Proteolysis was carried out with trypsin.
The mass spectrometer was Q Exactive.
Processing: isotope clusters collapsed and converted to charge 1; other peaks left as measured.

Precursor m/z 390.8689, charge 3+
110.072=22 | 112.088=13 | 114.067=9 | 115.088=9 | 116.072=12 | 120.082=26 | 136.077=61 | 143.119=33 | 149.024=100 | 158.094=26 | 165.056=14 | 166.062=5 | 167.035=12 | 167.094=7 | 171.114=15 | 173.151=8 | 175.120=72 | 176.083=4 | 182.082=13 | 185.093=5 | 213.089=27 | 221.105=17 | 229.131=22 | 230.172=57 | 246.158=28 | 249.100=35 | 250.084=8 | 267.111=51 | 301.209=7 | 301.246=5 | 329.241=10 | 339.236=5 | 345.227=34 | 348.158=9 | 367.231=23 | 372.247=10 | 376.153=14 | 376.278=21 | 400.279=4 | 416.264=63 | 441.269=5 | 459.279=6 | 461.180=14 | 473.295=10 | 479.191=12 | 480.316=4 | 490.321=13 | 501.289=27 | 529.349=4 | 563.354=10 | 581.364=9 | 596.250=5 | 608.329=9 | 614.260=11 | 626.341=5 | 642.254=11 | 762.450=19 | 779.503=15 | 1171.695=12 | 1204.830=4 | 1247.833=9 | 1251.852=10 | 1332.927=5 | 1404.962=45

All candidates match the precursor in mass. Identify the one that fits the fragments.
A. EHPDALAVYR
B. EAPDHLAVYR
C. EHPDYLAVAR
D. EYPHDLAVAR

C, i.e. EHPDYLAVAR.

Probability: 99%
Fragment ions:
175.120	y1
246.158	y2
345.227	y3
416.264	y4
529.349	y5
267.111	b2
479.191	b4
642.254	b5
158.094	y1-NH3
229.131	y2-NH3
249.100	b2-H2O
461.180	b4-H2O
614.260	a5
376.153	internal-PDY
110.072	Imm-H
112.088	Imm-R-NH3
136.077	Imm-Y